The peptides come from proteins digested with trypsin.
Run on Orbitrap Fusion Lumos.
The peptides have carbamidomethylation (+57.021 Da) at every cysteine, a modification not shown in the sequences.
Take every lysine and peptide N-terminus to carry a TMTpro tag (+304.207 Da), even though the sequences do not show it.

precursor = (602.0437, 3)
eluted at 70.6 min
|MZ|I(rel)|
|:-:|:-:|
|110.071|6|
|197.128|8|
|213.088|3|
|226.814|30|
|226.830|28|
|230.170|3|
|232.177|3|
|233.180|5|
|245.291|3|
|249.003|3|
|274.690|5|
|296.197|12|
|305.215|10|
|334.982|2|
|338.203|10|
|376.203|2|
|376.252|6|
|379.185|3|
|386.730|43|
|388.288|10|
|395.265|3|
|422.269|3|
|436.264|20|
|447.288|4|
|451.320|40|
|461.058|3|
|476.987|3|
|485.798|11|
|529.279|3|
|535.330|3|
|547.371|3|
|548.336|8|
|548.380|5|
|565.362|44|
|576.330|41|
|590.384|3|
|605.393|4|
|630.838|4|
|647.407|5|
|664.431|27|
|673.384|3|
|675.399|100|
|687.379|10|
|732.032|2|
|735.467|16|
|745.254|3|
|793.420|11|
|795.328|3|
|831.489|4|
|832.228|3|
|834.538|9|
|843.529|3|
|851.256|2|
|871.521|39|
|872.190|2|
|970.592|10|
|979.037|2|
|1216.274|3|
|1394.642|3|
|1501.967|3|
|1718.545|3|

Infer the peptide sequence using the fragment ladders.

Given a precursor m/z of 602.0437 and a charge of 3+, the neutral mass equals 1803.109 Da.

From a start of water plus a proton (19.018), the y ions read from the C-terminal end:
y1 451.320: +432.302 = K(+304.21)
y2 565.362: +114.042 = N
y3 664.431: +99.069 = V
y4 735.467: +71.036 = A
y5 834.538: +99.071 = V
Step from the final y ion to the whole peptide (MH+): 969.58 = a stretch of undetermined residues

b series (read from the N-terminus; start 1.007, a proton):
b1 376.252: +375.245 = A with the terminal +304.21
b2 447.288: +71.036 = A
b3 576.330: +129.042 = a mass that would fit E
b4 675.399: +99.069 = V
b6 871.521: +196.122 = a gap that could be P + V
b7 970.592: +99.071 = V

These steps get as far as AA[129.042 Da]V[196.122 Da]VVAVNK, leaving the gaps open.

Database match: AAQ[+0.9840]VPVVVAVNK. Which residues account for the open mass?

129.042 = Q[+0.9840] (calculated 129.043)
196.122 = PV (calculated 196.121)
The whole peptide comes to 1803.112 Da, against 1803.109 measured.

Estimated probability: 99%
Fragment annotation: 451.320 = y1 | 565.362 = y2 | 664.431 = y3 | 735.467 = y4 | 834.538 = y5 | 376.252 = b1 | 447.288 = b2 | 576.330 = b3 | 675.399 = b4 | 871.521 = b6 | 970.592 = b7 | 647.407 = y3-NH3 | 548.336 = a3 | 843.529 = a6 | 197.128 = int(VP) | 296.197 = int(VPV) | 395.265 = int(VPVV) | 305.215 = whole tag